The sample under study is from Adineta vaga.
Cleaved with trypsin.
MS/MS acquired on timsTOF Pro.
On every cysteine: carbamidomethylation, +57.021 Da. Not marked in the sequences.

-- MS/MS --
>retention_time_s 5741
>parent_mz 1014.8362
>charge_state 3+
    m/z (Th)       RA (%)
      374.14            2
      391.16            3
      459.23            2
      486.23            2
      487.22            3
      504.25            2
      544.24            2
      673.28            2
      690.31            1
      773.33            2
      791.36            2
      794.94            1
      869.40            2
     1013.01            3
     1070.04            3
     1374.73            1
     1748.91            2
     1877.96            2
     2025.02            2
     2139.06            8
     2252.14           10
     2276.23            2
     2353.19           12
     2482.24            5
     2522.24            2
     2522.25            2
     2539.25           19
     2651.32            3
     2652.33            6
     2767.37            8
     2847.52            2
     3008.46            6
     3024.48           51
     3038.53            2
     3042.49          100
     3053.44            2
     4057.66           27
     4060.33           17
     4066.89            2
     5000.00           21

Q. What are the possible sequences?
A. QFDLGETLNFECTLNKPFDDIVWLK
Estimated probability: 99%

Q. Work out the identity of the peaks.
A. y11 (1374.73), y13 2+ (794.94), y14 (1748.91), y15 (1877.96), y16 (2025.02), y16 2+ (1013.01), y17 (2139.06), y17 2+ (1070.04), y18 (2252.14), y19 (2353.19), y20 (2482.24), y21 (2539.25), y22 (2652.33), y23 (2767.37), b3 (391.16), b4 (504.25), b6 (690.31), b7 (791.36), y21-NH3 (2522.24), b3-NH3 (374.14), b4-H2O (486.23), b4-NH3 (487.22), b5-NH3 (544.24), b6-NH3 (673.28), p (3042.49)

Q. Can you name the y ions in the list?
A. y11, y13, y14, y15, y16, y17, y18, y19, y20, y21, y22 and y23.